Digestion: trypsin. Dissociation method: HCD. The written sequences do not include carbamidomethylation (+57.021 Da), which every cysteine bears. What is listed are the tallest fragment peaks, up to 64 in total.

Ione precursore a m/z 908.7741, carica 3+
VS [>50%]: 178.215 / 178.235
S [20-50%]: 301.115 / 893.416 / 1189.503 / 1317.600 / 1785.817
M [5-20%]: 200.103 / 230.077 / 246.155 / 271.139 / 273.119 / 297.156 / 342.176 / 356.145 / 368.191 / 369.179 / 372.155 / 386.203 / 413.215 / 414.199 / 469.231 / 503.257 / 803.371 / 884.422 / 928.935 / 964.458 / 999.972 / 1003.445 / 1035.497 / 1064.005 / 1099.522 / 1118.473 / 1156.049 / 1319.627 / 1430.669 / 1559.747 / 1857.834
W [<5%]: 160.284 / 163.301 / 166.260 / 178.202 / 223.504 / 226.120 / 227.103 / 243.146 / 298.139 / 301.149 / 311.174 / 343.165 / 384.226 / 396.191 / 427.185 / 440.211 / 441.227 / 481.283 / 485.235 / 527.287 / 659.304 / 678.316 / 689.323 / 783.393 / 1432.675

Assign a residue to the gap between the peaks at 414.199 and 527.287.
The gap comes to 113.088. The residue that fits is leucine or isoleucine (L/I), residue mass 113.084.

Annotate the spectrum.
246.155 is y2 | 503.257 is y5 | 689.323 is y7 | 803.371 is y8 | 1003.445 is y10 | 1118.473 is y11 | 1189.503 is y12 | 1317.600 is y13 | 659.304 is y13^2+ | 1430.669 is y14 | 1559.747 is y15 | 1785.817 is y17 | 893.416 is y17^2+ | 928.935 is y18^2+ | 964.458 is y19^2+ | 999.972 is y20^2+ | 1035.497 is y21^2+ | 1064.005 is y22^2+ | 1099.522 is y23^2+ | 1156.049 is y24^2+ | 230.077 is b3 | 301.115 is b4 | 414.199 is b5 | 527.287 is b6 | 884.422 is y17-18^2+ | 396.191 is b5-18 | 273.119 is a4 | 386.203 is a5 | 200.103 is AGA internal | 227.103 is PE internal | 271.139 is AGAA internal | 298.139 is APE internal | 311.174 is AAAP internal | 356.145 is PEE internal | 369.179 is AAPE internal | 372.155 is AENG internal | 427.185 is APEE internal | 469.231 is PEEI internal

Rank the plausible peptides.
GGDAIIAGAAAAPEEIKADAENGEAGEAR (confidence 0.99)

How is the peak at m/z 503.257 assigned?
Peak at m/z 503.257, assigned y5: the last 5 residues (AGEAR), charge 1+.

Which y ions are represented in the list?
y2, y5, y7, y8, y10, y11, y12, y13, y14, y15, y17, y18, y19, y20, y21, y22, y23 and y24.

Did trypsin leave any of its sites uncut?
The peptide has 1, after K17.

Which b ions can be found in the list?
b3, b4, b5 and b6.